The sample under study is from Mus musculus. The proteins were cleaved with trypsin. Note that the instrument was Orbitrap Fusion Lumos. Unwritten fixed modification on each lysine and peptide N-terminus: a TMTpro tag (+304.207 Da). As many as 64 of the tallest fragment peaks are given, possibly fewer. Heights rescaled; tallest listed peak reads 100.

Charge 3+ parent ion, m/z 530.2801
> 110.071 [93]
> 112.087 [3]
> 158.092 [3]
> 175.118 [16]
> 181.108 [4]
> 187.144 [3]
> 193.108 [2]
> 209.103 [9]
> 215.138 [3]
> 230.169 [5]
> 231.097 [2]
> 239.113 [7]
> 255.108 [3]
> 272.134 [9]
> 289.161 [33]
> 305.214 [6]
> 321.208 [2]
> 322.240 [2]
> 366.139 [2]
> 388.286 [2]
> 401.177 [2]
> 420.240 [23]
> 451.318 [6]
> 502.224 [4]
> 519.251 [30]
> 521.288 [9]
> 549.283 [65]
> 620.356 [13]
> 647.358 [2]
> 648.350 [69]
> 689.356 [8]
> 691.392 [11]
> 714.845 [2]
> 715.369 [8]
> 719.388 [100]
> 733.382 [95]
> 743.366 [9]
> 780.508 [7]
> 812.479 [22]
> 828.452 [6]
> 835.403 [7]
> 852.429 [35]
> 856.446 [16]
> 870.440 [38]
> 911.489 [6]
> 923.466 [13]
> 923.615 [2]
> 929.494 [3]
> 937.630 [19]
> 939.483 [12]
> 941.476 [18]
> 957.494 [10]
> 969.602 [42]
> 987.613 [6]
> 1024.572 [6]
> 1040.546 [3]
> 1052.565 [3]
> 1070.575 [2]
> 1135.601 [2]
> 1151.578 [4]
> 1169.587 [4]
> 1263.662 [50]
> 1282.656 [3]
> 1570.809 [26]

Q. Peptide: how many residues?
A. 11 residues in total.

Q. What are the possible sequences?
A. DEVAHTLTENR
Conf.: 0.99

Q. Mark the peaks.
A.
| m/z | ion |
|---|---|
| 719.388 | b4 |
| 733.382 | y6 |
| 110.071 | imm(H) |
| 648.350 | b3 |
| 549.283 | b2 |
| 870.440 | y7 |
| 852.429 | y7-H2O |
| 289.161 | y2 |
| 519.251 | y4 |
| 420.240 | b1 |
| 941.476 | y8 |
| 175.118 | y1 |
| 856.446 | b5 |
| 620.356 | a3 |
| 923.466 | y8-H2O |
| 939.483 | b6-H2O |
| 691.392 | a4 |
| 957.494 | b6 |
| 272.134 | y2-NH3 |
| 521.288 | a2 |
| 209.103 | internal AH |
| 715.369 | y6-H2O |
| 239.113 | internal HT |
| 305.214 | whole tag |
| 828.452 | a5 |
| 502.224 | y4-NH3 |
| 1151.578 | y10-H2O |
| 1169.587 | y10 |
| 181.108 | internal AH-CO |
| 158.092 | y1-NH3 |
| 112.087 | imm(R-NH3) |
| 187.144 | internal TL-CO |
| 929.494 | a6 |
| 1282.656 | b9-H2O |
| 1052.565 | b7-H2O |
| 1040.546 | y9 |
| 215.138 | internal TL |
| 231.097 | internal TE |
| 401.177 | y3-NH3 |
| 1070.575 | b7 |

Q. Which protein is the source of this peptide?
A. RAC-alpha serine/threonine-protein kinase (Akt1, P31750), residues 190 to 200.